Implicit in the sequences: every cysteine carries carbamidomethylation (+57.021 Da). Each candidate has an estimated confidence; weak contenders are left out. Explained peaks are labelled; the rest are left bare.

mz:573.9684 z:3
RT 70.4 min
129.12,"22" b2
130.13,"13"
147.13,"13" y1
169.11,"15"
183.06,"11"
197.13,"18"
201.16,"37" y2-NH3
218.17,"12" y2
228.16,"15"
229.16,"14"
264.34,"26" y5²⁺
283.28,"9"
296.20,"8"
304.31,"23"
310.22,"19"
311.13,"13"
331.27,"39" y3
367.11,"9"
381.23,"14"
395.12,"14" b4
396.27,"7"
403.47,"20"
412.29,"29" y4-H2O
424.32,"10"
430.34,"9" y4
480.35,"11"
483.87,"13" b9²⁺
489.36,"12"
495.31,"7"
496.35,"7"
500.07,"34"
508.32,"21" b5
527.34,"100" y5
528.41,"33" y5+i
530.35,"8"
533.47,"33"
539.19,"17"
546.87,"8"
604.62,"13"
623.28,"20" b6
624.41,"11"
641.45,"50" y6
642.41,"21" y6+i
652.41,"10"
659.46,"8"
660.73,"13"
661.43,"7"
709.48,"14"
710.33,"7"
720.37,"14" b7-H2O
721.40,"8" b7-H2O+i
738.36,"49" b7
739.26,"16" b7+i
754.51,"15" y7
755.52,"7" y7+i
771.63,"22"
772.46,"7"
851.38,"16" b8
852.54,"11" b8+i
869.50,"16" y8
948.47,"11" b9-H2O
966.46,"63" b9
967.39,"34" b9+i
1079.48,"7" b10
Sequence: GAEHLDDLDLNPVLAK (0.99)
Modifications: none; Formula: C75H122N20O26; Intensity explained: 61%; Precursor neutral mass: 1718.883 Da; Order not fixed by the main ion series: G1-A2, E3-H4

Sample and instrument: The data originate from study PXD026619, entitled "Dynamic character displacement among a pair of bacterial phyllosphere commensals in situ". Species in the dataset: Rhizobium sp. Leaf68 and Sphingomonas sp. Leaf257. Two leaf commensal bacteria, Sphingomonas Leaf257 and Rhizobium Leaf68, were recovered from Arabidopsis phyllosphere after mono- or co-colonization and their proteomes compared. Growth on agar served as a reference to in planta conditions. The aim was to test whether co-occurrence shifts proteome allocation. The enzyme used for digestion was trypsin. Run on Orbitrap Fusion, fragmented with HCD. The fragment scans are low resolution (about ±0.5 m/z).